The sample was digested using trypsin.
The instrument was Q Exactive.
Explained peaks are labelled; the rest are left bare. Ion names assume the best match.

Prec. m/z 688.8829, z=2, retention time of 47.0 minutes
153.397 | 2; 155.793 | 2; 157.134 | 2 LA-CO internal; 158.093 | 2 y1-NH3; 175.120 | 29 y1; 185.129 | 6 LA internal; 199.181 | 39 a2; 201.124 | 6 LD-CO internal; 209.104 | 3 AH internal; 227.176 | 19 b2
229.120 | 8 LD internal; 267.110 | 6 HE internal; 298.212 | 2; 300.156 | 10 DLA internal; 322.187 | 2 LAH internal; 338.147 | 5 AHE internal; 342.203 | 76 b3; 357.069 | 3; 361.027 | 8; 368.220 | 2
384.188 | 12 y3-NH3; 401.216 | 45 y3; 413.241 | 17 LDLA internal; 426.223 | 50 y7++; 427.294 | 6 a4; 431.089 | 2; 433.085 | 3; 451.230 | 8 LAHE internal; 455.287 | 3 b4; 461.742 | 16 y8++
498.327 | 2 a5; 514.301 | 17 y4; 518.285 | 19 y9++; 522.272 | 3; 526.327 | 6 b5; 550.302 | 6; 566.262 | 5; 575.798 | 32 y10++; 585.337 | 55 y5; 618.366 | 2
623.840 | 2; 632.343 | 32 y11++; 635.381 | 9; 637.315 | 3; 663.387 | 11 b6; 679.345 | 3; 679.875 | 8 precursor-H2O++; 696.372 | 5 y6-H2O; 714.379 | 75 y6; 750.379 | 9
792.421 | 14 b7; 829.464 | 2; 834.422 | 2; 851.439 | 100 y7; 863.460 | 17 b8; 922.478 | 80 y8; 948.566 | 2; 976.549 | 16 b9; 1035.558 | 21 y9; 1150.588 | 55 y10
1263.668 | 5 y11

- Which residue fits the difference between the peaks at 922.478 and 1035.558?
  The difference is 113.080, which corresponds to leucine or isoleucine (L/I), residue mass 113.084.

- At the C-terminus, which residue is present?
  R, that is, arginine.

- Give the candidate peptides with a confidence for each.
  ILDLAHEALPER (prob. 99%)